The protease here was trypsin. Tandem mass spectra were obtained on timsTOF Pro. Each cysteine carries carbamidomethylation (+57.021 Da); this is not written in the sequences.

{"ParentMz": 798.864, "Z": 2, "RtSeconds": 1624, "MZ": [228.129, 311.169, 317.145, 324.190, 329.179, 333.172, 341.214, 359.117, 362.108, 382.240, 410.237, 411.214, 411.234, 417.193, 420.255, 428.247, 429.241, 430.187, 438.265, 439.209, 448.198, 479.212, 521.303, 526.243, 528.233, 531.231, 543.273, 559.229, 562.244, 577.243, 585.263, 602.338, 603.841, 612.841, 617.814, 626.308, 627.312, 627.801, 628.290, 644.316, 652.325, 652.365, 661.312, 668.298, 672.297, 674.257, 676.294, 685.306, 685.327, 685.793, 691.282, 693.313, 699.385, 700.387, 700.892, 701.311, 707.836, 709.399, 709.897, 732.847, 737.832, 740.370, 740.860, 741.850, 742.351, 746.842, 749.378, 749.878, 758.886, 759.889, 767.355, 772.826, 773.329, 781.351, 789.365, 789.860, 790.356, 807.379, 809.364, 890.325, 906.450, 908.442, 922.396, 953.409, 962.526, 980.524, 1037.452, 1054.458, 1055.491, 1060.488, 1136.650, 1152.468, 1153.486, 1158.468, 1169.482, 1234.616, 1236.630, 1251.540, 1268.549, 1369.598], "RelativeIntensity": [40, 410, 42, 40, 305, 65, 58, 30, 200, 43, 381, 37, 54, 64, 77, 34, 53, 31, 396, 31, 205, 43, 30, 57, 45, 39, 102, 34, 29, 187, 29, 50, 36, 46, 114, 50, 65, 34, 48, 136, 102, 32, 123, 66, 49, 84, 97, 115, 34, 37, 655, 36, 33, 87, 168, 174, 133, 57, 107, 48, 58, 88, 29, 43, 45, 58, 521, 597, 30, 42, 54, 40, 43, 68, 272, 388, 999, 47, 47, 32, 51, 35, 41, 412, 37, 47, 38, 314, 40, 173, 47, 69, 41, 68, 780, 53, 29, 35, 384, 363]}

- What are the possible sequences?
  NLTVDTYVNEN(+0.98)GEK, probability 99%

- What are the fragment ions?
  333.17 (y3+) | 448.20 (y4+) | 577.24 (y5+) | 691.28 (y6+) | 790.36 (y7+) | 953.41 (y8+) | 1054.46 (y9+) | 1169.48 (y10+) | 1268.55 (y11+) | 1369.60 (y12+) | 685.31 (y12++) | 741.85 (y13++) | 228.13 (b2+) | 329.18 (b3+) | 428.25 (b4+) | 543.27 (b5+) | 644.32 (b6+) | 807.38 (b7+) | 906.45 (b8+) | 430.19 (y4-H2O+) | 559.23 (y5-H2O+) | 674.26 (y6-NH3+) | 773.33 (y7-NH3+) | 1152.47 (y10-NH3+) | 676.29 (y12-H2O++) | 732.85 (y13-H2O++) | 311.17 (b3-H2O+) | 410.24 (b4-H2O+) | 411.21 (b4-NH3+) | 526.24 (b5-NH3+) | 626.31 (b6-H2O+) | 789.37 (b7-H2O+) | 789.86 (parent-H2O++) | 359.12 (internal NEN(+0.98)) | 417.19 (internal TVDT) | 479.21 (internal VDTY) | 742.35 (y13++ isotope)

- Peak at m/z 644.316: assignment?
  m/z 644.316, ion b6+, the first 6 residues (NLTVDT), charge 1+.